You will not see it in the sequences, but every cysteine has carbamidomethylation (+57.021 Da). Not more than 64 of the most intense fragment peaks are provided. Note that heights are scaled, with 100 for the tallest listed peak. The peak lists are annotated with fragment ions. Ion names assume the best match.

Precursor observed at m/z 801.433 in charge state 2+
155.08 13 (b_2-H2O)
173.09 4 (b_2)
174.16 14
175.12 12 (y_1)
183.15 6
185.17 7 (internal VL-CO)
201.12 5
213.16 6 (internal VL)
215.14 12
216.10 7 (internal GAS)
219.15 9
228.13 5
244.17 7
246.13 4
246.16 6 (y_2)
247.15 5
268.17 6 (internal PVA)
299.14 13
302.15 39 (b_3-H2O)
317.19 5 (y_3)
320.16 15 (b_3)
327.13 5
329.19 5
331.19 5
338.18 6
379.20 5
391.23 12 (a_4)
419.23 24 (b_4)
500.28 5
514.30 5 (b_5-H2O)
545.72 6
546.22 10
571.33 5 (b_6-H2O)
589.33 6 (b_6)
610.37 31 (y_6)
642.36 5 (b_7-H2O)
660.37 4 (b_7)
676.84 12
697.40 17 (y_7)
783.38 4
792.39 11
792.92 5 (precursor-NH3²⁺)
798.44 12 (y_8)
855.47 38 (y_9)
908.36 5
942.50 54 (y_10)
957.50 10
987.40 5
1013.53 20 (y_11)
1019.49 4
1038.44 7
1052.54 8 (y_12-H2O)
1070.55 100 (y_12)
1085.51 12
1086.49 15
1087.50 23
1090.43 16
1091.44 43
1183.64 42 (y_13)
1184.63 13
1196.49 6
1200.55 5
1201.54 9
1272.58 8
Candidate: ATFVLGASGTSPPVAAR (confidence 0.99)
Calculated mass: 1600.8573 Da
Explained intensity: 60%
Backbone bonds with an ion: 13 of 16
Order not fixed by the main ion series: A1-T2, P12-V14

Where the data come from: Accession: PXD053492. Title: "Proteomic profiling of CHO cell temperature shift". Species of origin: Cricetulus griseus. Sample conditions: strain: CHO-K1 (monoclonal antibody producing); material: cells; medium: SFM-II; treatment: 37 °C (no shift). The protein sample was treated with trypsin for digestion. The fragmentation method was HCD, and the measurements were made on Orbitrap Eclipse.